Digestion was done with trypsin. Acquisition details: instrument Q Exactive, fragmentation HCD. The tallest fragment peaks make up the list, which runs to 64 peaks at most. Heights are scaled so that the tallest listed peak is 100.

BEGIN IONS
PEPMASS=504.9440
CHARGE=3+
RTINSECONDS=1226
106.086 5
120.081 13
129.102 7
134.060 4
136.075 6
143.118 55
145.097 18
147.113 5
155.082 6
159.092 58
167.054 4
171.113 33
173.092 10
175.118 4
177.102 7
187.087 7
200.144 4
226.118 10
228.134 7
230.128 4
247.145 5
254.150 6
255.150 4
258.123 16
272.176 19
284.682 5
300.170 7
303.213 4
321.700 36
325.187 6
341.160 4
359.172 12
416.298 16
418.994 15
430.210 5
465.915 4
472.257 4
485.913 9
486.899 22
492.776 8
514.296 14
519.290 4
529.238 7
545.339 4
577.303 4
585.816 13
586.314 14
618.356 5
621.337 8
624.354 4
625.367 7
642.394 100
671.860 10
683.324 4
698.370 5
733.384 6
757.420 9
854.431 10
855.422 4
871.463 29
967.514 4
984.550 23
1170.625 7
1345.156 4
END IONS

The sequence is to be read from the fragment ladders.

Precursor m/z 504.9440 at 3+ works out to 1511.810 Da neutral mass.

Here is the y series, read from the C-terminus and starting from water plus a proton (19.018):
y1 147.113: +128.095 = K
y2 303.213: +156.100 = R
y3 416.298: +113.085 = L/I
y4 545.339: +129.041 = E
y5 642.394: +97.055 = P
y6 757.420: +115.026 = D
y7 871.463: +114.043 = N
y8 984.550: +113.087 = L/I
y9 1170.625: +186.075 = W
MH+ exceeds the last y ion by 342.19, corresponding to perhaps R + W (order unknown)

So far the sequence reads [342.19]WLNDPELRK, with masses in place of the unread parts. Leu and Ile weigh the same, so both are written L.

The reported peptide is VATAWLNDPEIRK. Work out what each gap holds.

342.19: VATA, 342.190 by calculation
Peptide mass: 1511.810 Da (calculated).

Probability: 99%
Peak identities:
mz,ion
147.113,y(1)
303.213,y(2)
416.298,y(3)
545.339,y(4)
642.394,y(5)
321.700,y(5)++
757.420,y(6)
871.463,y(7)
984.550,y(8)
492.776,y(8)++
1170.625,y(9)
585.816,y(9)++
621.337,y(10)++
671.860,y(11)++
171.113,b(2)
129.102,y(1)-H2O
625.367,y(5)-NH3
854.431,y(7)-NH3
967.514,y(8)-NH3
577.303,y(9)-NH3++
698.370,y(12)-H2O++
254.150,b(3)-H2O
325.187,b(4)-H2O
624.354,b(6)-H2O
143.118,a(2)
145.097,int. AT-CO
155.082,int. AT-H2O
173.092,int. AT
228.134,int. LN
230.128,int. AW-CO
258.123,int. AW
272.176,int. WL-CO
300.170,int. WL
341.160,int. TAW-H2O
359.172,int. TAW
430.210,int. ATAW
472.257,int. TAWL
529.238,int. WLND
159.092,imm. W
586.314,y(9)++ isotope